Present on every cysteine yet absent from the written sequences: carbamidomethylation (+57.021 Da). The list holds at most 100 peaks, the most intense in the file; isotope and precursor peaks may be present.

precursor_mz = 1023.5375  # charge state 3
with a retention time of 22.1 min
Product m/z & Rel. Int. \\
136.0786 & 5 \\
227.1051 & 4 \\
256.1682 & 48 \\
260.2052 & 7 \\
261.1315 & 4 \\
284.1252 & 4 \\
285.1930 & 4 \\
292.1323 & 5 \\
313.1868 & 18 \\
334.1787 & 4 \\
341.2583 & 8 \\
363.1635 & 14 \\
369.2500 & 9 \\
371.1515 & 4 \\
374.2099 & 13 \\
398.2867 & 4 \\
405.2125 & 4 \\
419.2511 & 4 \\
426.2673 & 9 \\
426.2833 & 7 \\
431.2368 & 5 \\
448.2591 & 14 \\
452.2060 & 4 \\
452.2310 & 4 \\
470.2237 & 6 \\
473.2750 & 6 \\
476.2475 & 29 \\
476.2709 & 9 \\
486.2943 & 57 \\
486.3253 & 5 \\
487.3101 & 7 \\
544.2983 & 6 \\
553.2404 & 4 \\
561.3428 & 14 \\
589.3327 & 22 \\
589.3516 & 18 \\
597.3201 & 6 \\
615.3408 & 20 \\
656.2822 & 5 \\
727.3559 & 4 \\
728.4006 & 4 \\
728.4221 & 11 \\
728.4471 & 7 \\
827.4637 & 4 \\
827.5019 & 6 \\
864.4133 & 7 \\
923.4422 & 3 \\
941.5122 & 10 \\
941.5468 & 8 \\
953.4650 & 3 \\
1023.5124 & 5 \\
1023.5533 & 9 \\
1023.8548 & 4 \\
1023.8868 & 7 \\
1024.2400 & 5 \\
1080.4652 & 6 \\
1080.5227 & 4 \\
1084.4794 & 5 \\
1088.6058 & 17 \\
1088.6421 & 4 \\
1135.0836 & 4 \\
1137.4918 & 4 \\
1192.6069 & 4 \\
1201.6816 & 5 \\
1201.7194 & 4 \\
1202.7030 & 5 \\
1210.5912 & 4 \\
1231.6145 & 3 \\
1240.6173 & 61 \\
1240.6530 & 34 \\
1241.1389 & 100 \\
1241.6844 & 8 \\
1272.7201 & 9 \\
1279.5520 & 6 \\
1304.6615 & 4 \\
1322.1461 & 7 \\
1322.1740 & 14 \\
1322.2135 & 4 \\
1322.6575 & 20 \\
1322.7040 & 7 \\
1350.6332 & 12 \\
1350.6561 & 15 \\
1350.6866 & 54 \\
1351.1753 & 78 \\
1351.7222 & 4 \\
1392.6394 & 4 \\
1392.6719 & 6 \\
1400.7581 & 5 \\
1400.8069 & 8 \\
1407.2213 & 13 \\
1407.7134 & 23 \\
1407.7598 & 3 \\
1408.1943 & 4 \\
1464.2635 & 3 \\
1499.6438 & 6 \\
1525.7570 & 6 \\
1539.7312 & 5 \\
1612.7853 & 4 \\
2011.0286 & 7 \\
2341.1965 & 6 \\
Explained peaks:
y4 486.29
y5 +E 615.34
y6 +I 728.42
y7 +V 827.50
y8 +N 941.55
y9 +F 1088.61
y10 +L 1201.68
y11 +A 1272.72
y13 +GA 1400.76
y18 2011.03
y23(2+) 1240.62
y24(2+) +Y 1322.15
y25(2+) +G 1350.66
y26(2+) +I 1407.22
b3 +AAI 256.17
b4 +I 369.25
b5 +G 426.27
b6 +Y 589.33
b15 1539.73
b23 2341.20
y5-18 597.32
y23-18(2+) 1231.61
a6 561.34
int(PDA) 284.13
int(GAAL) 313.19
int(IGY) 334.18
int(PDASV) 470.22
immonium Y 136.08
y24(2+) M+1 1322.66
y26(2+) M+1 1407.71
Best candidate: AAIIGYPDASVWAHSEGAALFNVIEPELK (prob. 0.99)
Molecular formula: C142H214N34O42; Calculated monoisotopic mass: 3067.5655 Da; Precursor error: +8.2 ppm; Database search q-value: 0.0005; Measured neutral mass: 3067.591 Da

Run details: Sample species: Strongyloides stercoralis. Experimental condition: material: infective third-stage larvae (iL3); time: 3 days agar plate culture; extract: RapiGest SF in TEAB lysate, tryptic digest. Peptides were produced with trypsin as the protease. Instrument: TripleTOF 5600.